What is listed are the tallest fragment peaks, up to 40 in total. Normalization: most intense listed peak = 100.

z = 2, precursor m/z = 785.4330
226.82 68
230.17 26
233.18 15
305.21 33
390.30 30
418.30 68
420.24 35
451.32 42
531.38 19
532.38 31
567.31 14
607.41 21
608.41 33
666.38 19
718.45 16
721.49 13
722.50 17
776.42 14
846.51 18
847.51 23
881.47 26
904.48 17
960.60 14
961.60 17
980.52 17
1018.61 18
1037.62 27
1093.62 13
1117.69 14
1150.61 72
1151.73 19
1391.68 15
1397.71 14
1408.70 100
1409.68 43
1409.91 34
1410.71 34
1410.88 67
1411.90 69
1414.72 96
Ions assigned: 904.48 is y8, 1150.61 is y10 +FV, 420.24 is b1 +[+304.2071]-D, 567.31 is b2 +F, 666.38 is b3 +V, 881.47 is b5 +TN, 980.52 is b6 +V, 1093.62 is b7 +L, 776.42 is prec-H2O^2, 305.21 is cleaved tag
Likeliest peptide: [+304.2071]-DFVTNVLSSQR (99%)
PTMs: a TMTpro tag on the N-terminus
Elemental formula: C62[13C]7H113N17[15N]2O22
Calculated monoisotopic mass: 1568.8483 Da
Precursor mass error: +2.0 ppm
Explained intensity: 20%
Bond coverage: 6 of 10
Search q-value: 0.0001
Organism: Bdellovibrio bacteriovorus
Observed mass: 1568.851 Da
Order not fixed by the main ion series: T4-N5, S8-R11

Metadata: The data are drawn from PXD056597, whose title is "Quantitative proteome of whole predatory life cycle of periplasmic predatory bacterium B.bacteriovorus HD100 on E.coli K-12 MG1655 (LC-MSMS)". This sample is of Bdellovibrio bacteriovorus HD100 origin. Sample conditions: strain: HD100 and K-12 MG1655; material: cell pellet; genotype: wild type; medium: Ca/HEPES buffer. Protein cleavage by trypsin. Tandem mass spectra were obtained on Orbitrap Fusion Lumos.